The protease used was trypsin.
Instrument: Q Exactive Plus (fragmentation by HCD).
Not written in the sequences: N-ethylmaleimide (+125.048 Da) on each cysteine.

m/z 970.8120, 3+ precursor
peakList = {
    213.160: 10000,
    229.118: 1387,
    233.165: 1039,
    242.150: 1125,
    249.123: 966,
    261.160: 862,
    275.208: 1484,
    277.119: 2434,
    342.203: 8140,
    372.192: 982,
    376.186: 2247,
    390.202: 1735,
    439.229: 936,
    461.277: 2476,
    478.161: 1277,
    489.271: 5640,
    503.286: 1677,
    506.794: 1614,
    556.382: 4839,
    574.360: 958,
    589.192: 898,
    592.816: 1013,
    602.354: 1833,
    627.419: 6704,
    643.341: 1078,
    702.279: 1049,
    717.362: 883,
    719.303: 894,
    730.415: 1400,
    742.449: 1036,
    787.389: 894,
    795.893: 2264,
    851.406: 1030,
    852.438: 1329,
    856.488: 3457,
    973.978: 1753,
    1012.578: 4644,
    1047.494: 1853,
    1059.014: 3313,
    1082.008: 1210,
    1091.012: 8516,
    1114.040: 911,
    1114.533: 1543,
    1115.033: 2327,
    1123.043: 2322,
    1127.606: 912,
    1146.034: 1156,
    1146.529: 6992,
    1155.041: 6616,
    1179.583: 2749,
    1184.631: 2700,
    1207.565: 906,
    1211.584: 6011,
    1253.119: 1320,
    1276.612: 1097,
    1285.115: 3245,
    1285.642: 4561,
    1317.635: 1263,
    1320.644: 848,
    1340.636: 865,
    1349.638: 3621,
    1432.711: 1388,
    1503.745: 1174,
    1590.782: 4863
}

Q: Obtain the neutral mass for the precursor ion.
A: 2909.414 Da, which is the difference m/z − 1.00728 multiplied by 3.

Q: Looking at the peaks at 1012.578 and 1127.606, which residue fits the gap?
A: Gap 115.028: aspartate (D), residue mass 115.027.

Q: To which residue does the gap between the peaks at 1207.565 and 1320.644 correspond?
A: The match is leucine or isoleucine (L/I): gap 113.079, residue mass 113.084.

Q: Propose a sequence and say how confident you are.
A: IVEFLQSM[+15.9949]NEISAM[+15.9949]TGDGVNDAPALKK (prob. 0.99)

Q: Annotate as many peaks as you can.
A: 213.160 b2 | 1091.012 y21++ | 342.203 b3 | 1146.529 y22-NH3++ | 627.419 y6 | 1155.041 y22++ | 1211.584 y23++ | 489.271 b4 | 1590.782 y16 | 556.382 y5 | 1012.578 y10 | 1349.638 y25++ | 856.488 y8 | 1059.014 y21-CH4SO++ | 1285.115 y24++ | 1179.583 y23-CH4SO++ | 1184.631 y12 | 461.277 a4 | 277.119 int. EF | 1123.043 y22-CH4SO++ | 795.893 y16++ | 376.186 int. VEF | 1047.494 y20++ | 602.354 b5 | 973.978 y19++ | 390.202 int. EFL | 506.794 y10++ | 275.208 y2 | 730.415 b6 | 1432.711 y14 | 229.118 int. VE | 852.438 y17++ | 1253.119 y24-CH4SO++ | 478.161 int. SM[+15.9949]NE | 1317.635 y25-CH4SO++ | 1082.008 y21-H2O++ | 1503.745 y15 | 1146.034 y22-H2O++ | 242.150 int. LQ | 1276.612 y24-NH3++ | 643.341 y13++ | 233.165 int. FL-CO | 742.449 y7 | 592.816 y12++ | 372.192 int. EFL-H2O | 249.123 int. EF-CO | 574.360 a5 | 1127.606 y11 | 1207.565 b10 | 1340.636 y25-H2O++ | 261.160 int. FL | 1320.644 b11

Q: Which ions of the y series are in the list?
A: y2, y5, y6, y7, y8, y10, y11, y12, y13, y14, y15, y16, y17, y19, y20, y21, y22, y23, y24 and y25.

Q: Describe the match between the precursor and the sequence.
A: The error is -0.3 ppm, given a calculated m/z of 970.8123.

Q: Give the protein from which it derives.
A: Calcium-transporting ATPase sarcoplasmic/endoplasmic reticulum type (SERCA, P22700), residues 687 to 713.